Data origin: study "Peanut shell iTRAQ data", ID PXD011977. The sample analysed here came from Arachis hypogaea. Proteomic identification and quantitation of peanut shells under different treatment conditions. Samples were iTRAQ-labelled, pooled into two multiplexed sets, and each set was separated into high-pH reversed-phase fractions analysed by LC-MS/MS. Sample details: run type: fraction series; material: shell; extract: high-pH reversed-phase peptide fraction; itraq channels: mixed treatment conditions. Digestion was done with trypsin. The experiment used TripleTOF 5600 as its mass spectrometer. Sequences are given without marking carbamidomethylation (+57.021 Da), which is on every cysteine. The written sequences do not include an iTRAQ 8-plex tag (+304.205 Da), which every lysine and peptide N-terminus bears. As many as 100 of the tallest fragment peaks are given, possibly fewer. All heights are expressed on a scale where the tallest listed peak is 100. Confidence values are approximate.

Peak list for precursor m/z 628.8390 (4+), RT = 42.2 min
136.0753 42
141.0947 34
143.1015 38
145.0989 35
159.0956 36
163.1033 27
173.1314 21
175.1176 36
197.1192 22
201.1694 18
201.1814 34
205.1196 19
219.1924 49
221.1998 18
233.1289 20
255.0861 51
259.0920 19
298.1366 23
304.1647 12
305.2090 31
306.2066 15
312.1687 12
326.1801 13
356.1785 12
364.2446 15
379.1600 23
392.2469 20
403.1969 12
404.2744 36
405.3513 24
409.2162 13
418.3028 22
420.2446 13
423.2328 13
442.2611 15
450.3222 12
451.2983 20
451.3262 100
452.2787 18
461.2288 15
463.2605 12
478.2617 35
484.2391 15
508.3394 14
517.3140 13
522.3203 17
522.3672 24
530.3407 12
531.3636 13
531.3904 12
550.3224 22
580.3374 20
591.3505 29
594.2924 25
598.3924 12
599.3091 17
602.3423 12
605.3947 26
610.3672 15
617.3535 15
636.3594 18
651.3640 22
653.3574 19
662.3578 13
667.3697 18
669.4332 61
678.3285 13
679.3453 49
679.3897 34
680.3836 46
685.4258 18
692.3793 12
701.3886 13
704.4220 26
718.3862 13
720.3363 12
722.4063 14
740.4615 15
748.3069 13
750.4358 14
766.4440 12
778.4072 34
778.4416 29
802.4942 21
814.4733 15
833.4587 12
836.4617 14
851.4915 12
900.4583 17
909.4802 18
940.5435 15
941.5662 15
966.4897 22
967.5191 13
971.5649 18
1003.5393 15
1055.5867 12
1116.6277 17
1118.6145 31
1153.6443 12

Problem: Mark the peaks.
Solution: {"y(1)": 451.33, "y(3)": 669.43, "b(4)": 679.35, "immonium Y": 136.08, "y(7)": 1118.61, "b(5)": 778.44, "y(2)": 522.37, "b(3)": 550.32, "b(7)": 966.49, "y(9)-17^2+": 651.36, "b(1)": 392.25, "b(6)": 909.48, "a(3)": 522.32, "a(1)": 364.24, "y(4)": 740.46, "a(5)": 750.44}

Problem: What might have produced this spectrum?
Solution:
  STGEVMGIDSLYNTAFAK [very strong]